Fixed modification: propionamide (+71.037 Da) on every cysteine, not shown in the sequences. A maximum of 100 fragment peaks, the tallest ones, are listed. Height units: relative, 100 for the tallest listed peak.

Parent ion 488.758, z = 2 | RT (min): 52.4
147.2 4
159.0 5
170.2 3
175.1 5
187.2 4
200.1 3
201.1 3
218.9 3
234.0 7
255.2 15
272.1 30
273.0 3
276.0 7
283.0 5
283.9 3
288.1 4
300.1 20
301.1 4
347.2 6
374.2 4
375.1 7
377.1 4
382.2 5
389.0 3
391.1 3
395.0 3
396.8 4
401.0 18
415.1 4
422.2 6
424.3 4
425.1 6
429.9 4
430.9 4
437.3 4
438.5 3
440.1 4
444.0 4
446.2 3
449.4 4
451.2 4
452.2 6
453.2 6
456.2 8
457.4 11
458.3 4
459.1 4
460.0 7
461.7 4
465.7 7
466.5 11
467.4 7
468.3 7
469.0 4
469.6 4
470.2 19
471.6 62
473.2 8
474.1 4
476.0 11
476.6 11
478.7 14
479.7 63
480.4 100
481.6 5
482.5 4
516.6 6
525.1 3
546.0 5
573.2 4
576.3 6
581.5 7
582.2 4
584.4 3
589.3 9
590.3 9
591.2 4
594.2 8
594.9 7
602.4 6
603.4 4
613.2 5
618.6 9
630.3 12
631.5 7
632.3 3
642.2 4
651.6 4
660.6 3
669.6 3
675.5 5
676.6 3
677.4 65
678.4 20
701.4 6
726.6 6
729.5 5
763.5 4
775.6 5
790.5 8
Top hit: WLSNELSK, 99%
Modified residues: none
Calculated mass: 975.5025 Da
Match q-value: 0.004
Protein match: ADP-ribosylation factor 4 (ARF4, P18085)
Neutral mass: 975.501 Da
Cleavage: one end was not made by the enzyme
Residues the ladder does not order: N4-E5, L6-S7
Explained peaks:
147.2  y1
272.1  a2
300.1  b2
347.2  y3
479.7  precursor-H2O 2+
590.3  y5
591.2  y5 isotope
630.3  b5
631.5  b5 isotope
677.4  y6
678.4  y6 isotope
790.5  y7

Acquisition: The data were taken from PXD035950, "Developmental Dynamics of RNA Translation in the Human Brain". Species sampled: Homo sapiens. Recorded for this sample: material: neurons. The protease here was trypsin. Acquired on LTQ Orbitrap Velos with CID. MS2 resolution: low (0.5 m/z tolerance).